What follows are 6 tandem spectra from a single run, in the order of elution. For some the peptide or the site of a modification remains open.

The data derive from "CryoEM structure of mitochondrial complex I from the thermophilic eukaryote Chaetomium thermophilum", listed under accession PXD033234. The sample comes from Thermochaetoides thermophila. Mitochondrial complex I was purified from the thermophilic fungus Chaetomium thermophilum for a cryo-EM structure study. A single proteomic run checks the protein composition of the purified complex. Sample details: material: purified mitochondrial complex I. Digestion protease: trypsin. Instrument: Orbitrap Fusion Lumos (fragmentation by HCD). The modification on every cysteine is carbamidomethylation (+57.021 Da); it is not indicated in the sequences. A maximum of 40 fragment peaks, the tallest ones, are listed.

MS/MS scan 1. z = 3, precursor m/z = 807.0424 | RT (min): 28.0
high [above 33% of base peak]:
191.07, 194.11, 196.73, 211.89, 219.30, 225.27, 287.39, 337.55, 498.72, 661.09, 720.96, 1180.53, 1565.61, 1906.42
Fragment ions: y(9) 2+ (498.72) | y(11) (1180.53)
Candidates: {"QADLVSPDGSPTAPSPDSNHNNAK": "low, 60%"}
Observed mass: 2418.105 Da

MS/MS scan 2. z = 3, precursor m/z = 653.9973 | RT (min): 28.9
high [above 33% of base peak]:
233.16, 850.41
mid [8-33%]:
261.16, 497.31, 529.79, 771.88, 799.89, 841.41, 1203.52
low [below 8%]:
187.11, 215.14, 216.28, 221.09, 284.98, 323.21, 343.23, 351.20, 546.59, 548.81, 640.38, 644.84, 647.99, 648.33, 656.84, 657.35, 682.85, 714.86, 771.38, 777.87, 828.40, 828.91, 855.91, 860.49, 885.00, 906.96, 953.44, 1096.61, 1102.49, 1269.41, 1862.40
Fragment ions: y(17) 2+ (850.41) | a(2) (233.16) | y(16) 2+ (799.89) | y(5) (497.31) | y(17)-H2O 2+ (841.41) | b(2) (261.16) | y(15) 2+ M+1 (771.88) | y(15) 2+ (771.38) | y(13) 2+ M+1 (657.35) | y(13) 2+ (656.84) | y(18) 2+ (906.96) | parent-H2O 3+ (647.99) | y(11) (1096.61) | y(3) (343.23) | y(11) 2+ (548.81) | int(PGPV) (351.20) | int(IT) (215.14)
Candidates: {"FITGNDTDSSRAPTPGPVK": "high, 90%"}
Mods: none
Formula: C84H134N24O30
Mass error: +0.2 ppm
Explained intensity: 73%
Cleavages seen: 8 of 18
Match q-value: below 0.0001
From protein: Exocyst complex component Sec8 (CTHT_0061930, G0SE01)
Observed mass: 1958.970 Da
Residues whose order the peaks leave open: N5-D6, T7-D8, S9-T14, P15-G16, P17-K19

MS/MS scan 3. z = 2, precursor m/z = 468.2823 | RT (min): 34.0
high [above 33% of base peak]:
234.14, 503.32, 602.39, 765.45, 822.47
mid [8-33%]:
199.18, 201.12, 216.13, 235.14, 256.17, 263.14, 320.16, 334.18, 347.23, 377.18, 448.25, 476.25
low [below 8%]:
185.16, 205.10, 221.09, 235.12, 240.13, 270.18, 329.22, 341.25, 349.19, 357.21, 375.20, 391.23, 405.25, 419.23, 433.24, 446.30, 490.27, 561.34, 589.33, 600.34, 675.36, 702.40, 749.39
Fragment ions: y(8) (822.47) | y(5) (503.32) | y(6) (602.39) | y(2) (234.14) | y(7) (765.45) | y(3) (347.23) | b(3) (334.18) | int(YV-CO) (235.14) | int(VGV) (256.17) | int(GYVG) (377.18) | int(IS) (201.12) | int(GYV) (320.16) | int(YV) (263.14) | y(2)-H2O (216.13) | int(GVI) (270.18) | a(4) (405.25) | b(6) (589.33) | int(GVIS) (357.21) | a(6) (561.34) | int(GY) (221.09) | b(5) (490.27) | y(3)-H2O (329.22) | int(YVGV) (419.23) | b(4) (433.24) | y(4) (446.30)
Candidates: {"LGYVGVISK": "very high, 99%"}
Mods: none
Formula: C44H74N10O12
Mass error: +1.4 ppm
Explained intensity: 85%
Cleavages seen: 7 of 8
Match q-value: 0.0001
From protein: Dynamin-like GTPase MGM1, mitochondrial (MGM1, G0SGC7)
Observed mass: 934.550 Da
Residues whose order the peaks leave open: S8-K9

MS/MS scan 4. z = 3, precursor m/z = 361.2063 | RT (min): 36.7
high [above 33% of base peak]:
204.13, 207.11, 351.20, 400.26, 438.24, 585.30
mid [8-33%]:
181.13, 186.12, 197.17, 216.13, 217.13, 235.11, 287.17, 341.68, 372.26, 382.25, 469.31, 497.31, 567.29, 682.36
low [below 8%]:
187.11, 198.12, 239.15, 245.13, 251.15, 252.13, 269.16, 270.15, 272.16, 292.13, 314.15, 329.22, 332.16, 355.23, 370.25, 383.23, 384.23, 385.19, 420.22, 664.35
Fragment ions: b(4) (400.26) | y(2) (204.13) | y(4) (438.24) | y(3) (351.20) | int(FS-CO) (207.11) | y(5) (585.30) | a(5) (469.31) | b(5) (497.31) | y(2)-H2O (186.12) | b(3) (287.17) | a(4) (372.26) | b(4)-H2O (382.25) | int(PF-CO) (217.13) | int(FS) (235.11) | y(6) (682.36) | y(5)-H2O (567.29) | y(6) 2+ (341.68) | b(2) (216.13) | int(PF) (245.13) | b(4)-NH3 (383.23) | b(3)-NH3 (270.15) | int(PFS) (332.16) | b(3)-H2O (269.16) | y(2)-NH3 (187.11) | b(2)-H2O (198.12) | int(SAL) (272.16) | y(4)-H2O (420.22) | y(6)-H2O (664.35) | int(PFS-H2O) (314.15) | int(SFG) (292.13)
Candidates: {"KSALPFSFGK": "very high, 99%"}
Mods: none
Formula: C52H80N12O13
Mass error: +0.3 ppm
Explained intensity: 91%
Cleavages seen: 7 of 9
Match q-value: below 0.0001
From protein: Meiotic expression up-regulated protein 6 PH domain-containing protein (CTHT_0073550, G0SHV9)
Observed mass: 1080.597 Da
Residues whose order the peaks leave open: K1-S2, G9-K10

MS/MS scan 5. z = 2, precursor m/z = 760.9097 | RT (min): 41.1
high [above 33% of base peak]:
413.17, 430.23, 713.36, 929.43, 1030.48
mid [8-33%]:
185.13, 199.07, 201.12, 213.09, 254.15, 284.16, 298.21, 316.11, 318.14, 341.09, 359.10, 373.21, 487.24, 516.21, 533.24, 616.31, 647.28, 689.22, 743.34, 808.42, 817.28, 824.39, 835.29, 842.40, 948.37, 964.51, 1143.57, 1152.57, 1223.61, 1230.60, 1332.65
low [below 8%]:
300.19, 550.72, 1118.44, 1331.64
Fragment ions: y(11) (1152.57) | y(12) (1223.61) | b(2) (185.13) | y(9) (964.51) | y(7) (808.42) | b(3) (298.21) | y(2)-NH3 (201.12)
Candidates: {"ALLAGMGVYQEGIAK": "high, 90%"}
Mods: none
Formula: C68H113N17O20S
Mass error: -1.3 ppm
Explained intensity: 15%
Cleavages seen: 5 of 14
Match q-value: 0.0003
From protein: Chitin synthase (CTHT_0062640, G0SE66)
Observed mass: 1519.805 Da
Residues whose order the peaks leave open: A1-L2, G5-M6, G7-V8, Y9-K15

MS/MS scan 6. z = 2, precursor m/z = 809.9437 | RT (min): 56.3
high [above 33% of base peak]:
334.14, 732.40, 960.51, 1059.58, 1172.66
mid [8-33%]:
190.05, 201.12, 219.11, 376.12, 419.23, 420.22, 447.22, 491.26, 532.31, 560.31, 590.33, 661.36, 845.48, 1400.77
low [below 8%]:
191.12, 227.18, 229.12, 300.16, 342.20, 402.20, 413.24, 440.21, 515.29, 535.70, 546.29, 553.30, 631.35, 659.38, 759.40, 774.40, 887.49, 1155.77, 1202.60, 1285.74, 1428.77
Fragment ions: y(10) (960.51) | y(11) (1059.58) | y(12) (1172.66) | b(3) (334.14) | y(8) (732.40) | y(7) (661.36) | y(9) (845.48) | b(4) (447.22) | a(4) (419.23) | y(6) (590.33) | y(5) (491.26) | b(5) (560.31) | y(4) (420.22) | b(2) (219.11) | a(5) (532.31) | y(14) (1400.77) | int(DI-CO) (201.12) | int(ADIL) (413.24) | a(2) (191.12) | int(ADI) (300.16) | int(DIL) (342.20) | b(6) (659.38) | b(7) (774.40) | int(IL) (227.18) | y(13) (1285.74) | b(8) (887.49) | int(DI) (229.12)
Candidates: {"FADILVDLAAVASASR": "very high, 99%"}
Mods: none
Formula: C72H119N19O23
Mass error: +0.1 ppm
Explained intensity: 89%
Cleavages seen: 11 of 15
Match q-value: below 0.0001
From protein: ABC1 atypical kinase-like domain-containing protein (CTHT_0067700, G0SGV4)
Observed mass: 1617.873 Da
Residues whose order the peaks leave open: F1-A2, S13-R16